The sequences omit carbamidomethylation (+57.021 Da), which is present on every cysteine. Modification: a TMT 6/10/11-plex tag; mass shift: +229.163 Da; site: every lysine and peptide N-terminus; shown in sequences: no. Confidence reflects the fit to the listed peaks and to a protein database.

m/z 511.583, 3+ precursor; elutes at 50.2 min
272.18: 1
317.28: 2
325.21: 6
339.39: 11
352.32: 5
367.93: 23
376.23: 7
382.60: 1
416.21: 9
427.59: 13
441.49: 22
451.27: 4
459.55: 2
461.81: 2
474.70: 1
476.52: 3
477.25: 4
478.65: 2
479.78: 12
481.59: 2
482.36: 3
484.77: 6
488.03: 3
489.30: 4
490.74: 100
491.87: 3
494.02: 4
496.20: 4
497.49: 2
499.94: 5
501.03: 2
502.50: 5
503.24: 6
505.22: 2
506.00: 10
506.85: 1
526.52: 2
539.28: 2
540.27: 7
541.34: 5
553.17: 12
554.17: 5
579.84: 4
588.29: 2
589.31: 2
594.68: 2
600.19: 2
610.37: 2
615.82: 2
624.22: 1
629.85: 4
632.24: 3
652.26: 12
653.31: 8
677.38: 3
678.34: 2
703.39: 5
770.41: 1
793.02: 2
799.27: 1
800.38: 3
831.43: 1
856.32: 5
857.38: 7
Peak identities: y4 553.17; y5 +V 652.26; y7 +GF 856.32; b2 +YF 540.27; b3 +H 677.38; b3(2+) 339.39; b4(2+) +G 367.93; b5(2+) +F 441.49; b6(2+) +V 490.74; y4 M+1 554.17
Interpretation: YFHGFVAM[Oxidation]CR
ID confidence: very strong
Monoisotopic mass: 1531.7267 Da; Matched intensity: 51%; Bond coverage: 5 of 9; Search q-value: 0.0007; Precursor neutral mass: 1531.727 Da; Order not shown by the fragments: Y1-F2, A7-R10

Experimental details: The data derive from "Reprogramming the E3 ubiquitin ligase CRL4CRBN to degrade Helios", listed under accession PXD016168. The specimen is from Homo sapiens. Experimental condition: run type: fraction series; strain: Jurkat; material: cells; health: T-cell acute lymphoblastic leukemia cell line; time: 4 hours; tmt channels: vehicle (DMSO) x3, ALV1 1 µM, ALV2 1 µM; fraction: 4. The enzyme used for digestion was trypsin. Measured on Orbitrap Fusion Lumos (CID). Fragments were measured at unit resolution, so match them within 0.5 m/z.